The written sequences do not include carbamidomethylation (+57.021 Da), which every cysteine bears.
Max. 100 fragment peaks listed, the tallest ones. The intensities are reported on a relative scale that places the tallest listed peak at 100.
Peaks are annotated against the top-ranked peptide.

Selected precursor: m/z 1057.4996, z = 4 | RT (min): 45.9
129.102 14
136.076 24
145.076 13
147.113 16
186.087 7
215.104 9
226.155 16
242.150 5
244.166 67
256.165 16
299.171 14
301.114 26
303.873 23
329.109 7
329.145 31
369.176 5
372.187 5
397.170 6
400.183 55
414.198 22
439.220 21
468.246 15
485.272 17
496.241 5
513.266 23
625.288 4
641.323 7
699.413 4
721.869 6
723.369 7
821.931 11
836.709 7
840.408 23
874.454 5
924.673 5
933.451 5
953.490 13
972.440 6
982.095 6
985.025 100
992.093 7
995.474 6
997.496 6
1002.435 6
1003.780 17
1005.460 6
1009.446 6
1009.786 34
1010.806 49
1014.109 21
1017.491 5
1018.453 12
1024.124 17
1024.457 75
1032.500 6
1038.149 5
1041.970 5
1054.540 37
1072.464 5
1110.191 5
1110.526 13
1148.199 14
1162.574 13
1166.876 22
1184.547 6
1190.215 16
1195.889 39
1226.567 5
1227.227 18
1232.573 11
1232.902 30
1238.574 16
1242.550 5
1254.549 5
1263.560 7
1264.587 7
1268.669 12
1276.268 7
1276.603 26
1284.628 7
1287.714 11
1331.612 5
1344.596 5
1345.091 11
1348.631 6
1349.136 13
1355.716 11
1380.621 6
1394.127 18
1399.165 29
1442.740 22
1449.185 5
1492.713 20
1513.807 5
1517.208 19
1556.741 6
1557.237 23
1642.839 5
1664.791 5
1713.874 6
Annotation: 147.113 -> y(1), 439.220 -> y(3), 625.288 -> y(5), 840.408 -> y(7), 953.490 -> y(8), 1054.540 -> y(9), 1268.669 -> y(11), 1355.716 -> y(12), 1442.740 -> y(13), 721.869 -> y(13)²⁺, 1642.839 -> y(15), 821.931 -> y(15)²⁺, 997.496 -> y(18)²⁺, 1162.574 -> y(21)²⁺, 1348.631 -> y(24)²⁺, 1399.165 -> y(25)²⁺, 1556.741 -> y(28)²⁺, 1038.149 -> y(28)³⁺, 1166.876 -> y(32)³⁺, 1195.889 -> y(33)³⁺, 1238.574 -> y(34)³⁺, 1276.268 -> y(35)³⁺, 215.104 -> b(2), 329.145 -> b(3), 400.183 -> b(4), 513.266 -> b(5), 641.323 -> b(6), 129.102 -> y(1)-H2O, 468.246 -> y(8)-H2O²⁺, 496.241 -> b(5)-NH3, 372.187 -> a(4), 485.272 -> a(5), 299.171 -> int(NAL), 301.114 -> int(DNA), 414.198 -> int(DNAL), 136.076 -> imm Y, 1276.603 -> y(35)³⁺ isotope, 1349.136 -> y(24)²⁺ isotope, 1557.237 -> y(28)²⁺ isotope
Call: VDNALQSGNSQESVTEQDSKDSTYSLSSTLTLSKADYEK isolated at M+1, probability 0.80; VDNALQSGNSQESVTEQ[+0.9840]DSKDSTYSLSSTLTLSKADYEK, probability 0.05
The 1 Da shift has two readings: isotope or deamidation.
Observed mass: 4225.969 Da (M+1 peak)

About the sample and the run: Organism of origin: Homo sapiens. Experimental condition: material: right atrium biopsy; clinical group: mitral valve regurgitation; fraction: 7. The peptides result from digestion with trypsin. Spectra from Q Exactive, fragmentation method HCD.